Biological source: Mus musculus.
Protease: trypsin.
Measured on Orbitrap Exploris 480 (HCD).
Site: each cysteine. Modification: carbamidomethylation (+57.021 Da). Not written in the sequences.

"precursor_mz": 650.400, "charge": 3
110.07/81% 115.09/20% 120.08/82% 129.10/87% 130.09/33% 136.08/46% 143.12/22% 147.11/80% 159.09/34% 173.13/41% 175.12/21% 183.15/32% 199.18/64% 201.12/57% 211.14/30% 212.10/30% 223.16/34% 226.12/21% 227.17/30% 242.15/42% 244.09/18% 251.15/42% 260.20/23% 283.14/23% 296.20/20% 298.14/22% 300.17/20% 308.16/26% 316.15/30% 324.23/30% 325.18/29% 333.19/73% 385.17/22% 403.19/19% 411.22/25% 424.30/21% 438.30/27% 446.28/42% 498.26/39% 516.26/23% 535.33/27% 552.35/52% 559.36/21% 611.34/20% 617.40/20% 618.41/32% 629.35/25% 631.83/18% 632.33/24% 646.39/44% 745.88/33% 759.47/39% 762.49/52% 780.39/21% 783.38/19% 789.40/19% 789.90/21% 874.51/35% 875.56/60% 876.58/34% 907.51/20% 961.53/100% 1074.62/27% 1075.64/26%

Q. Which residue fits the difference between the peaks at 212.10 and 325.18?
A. Measured gap 113.08 versus residue mass 113.08: a match to leucine or isoleucine (L/I).

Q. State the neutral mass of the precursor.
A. Multiplying (m/z − 1.00728) by 3 gives a neutral mass of 1948.178 Da.

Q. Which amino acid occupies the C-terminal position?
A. K (lysine).

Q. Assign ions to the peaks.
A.
* 147.11 = y_1 +K
* 333.19 = y_2 +W
* 446.28 = y_3 +L
* 559.36 = y_4 +L
* 646.39 = y_5 +S
* 759.47 = y_6 +L
* 874.51 = y_7 +D
* 961.53 = y_8 +S
* 1074.62 = y_9 +L
* 212.10 = b_2 +NP
* 325.18 = b_3 +L
* 552.35 = b_5 +KV
* 762.49 = b_7 +PL
* 875.56 = b_8 +L
* 129.10 = y_1-18
* 130.09 = y_1-17
* 308.16 = b_3-17
* 535.33 = b_5-17
* 316.15 = int(LSD)
* 324.23 = int(PLL)
* 403.19 = int(SDLS)
* 438.30 = int(PLKV)
* 159.09 = W immonium

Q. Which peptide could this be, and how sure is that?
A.
1. NPLKVPLLLSDLSLLWK (confidence 0.99)

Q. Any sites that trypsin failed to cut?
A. 1 altogether: after K4.

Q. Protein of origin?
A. Trafficking protein particle complex 8 (Trappc8, A0A286YCX6), residues 763 to 779.